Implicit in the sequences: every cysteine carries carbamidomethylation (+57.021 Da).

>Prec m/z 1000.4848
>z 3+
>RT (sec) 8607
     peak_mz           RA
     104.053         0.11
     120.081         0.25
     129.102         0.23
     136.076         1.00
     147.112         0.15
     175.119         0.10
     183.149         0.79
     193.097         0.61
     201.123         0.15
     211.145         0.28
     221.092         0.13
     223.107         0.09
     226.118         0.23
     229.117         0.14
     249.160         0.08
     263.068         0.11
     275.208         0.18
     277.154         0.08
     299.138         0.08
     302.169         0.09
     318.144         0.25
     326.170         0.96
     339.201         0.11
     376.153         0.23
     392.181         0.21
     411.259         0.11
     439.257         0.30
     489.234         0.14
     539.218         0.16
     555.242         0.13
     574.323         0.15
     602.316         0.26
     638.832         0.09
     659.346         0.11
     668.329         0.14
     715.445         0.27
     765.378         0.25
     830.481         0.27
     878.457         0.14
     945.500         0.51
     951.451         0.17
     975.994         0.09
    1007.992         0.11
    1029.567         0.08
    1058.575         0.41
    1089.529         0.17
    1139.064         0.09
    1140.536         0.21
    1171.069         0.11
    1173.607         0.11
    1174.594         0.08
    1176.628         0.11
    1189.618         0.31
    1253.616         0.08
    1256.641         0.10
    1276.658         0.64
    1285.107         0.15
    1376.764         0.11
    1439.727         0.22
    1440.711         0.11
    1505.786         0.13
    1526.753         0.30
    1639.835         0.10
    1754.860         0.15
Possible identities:
#1 GYPIDLYYLM[+15.9949]DLSYSMLDDLNNVKK (prob. 0.99)
PTMs: oxidation on M10; Explained intensity: 81%; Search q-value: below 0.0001; Taxon: Mus musculus; Measured neutral mass: 2998.433 Da; Stretches of unproven order: G1-Y2, D5-L6, L20-V23
Ion assignments:
m/z 147.11: y1
m/z 275.21: y2
m/z 715.45: y6
m/z 830.48: y7
m/z 945.50: y8
m/z 1058.58: y9
m/z 1189.62: y10
m/z 1276.66: y11
m/z 638.83: y11²⁺
m/z 1439.73: y12
m/z 1526.75: y13
m/z 1639.84: y14
m/z 1754.86: y15
m/z 951.45: y16²⁺
m/z 1007.99: y17²⁺
m/z 1089.53: y18²⁺
m/z 1171.07: y19²⁺
m/z 1285.11: y21²⁺
m/z 221.09: b2
m/z 318.14: b3
m/z 659.35: b6
m/z 129.10: y1-H2O
m/z 975.99: y17-CH4SO²⁺
m/z 1139.06: y19-CH4SO²⁺
m/z 193.10: a2
m/z 183.15: internal PI-CO
m/z 201.12: internal LS
m/z 211.15: internal PI
m/z 229.12: internal ID
m/z 249.16: internal LY-CO
m/z 263.07: internal M[+15.9949]D
m/z 277.15: internal LY
m/z 326.17: internal PID
m/z 376.15: internal LM[+15.9949]D
m/z 392.18: internal DLY
m/z 439.26: internal PIDL
m/z 489.23: internal YPID
m/z 539.22: internal YLM[+15.9949]D
m/z 555.24: internal DLYY
m/z 602.32: internal PIDLY
m/z 765.38: internal PIDLYY
m/z 104.05: imm(M)
m/z 136.08: imm(Y)

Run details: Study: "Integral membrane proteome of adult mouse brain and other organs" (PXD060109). Organism: Mus musculus. Experimental condition: genotype: wild type; material: spleen; extract: integral membrane fraction (carbonate-extracted); time: adult. The proteins underwent trypsin digestion.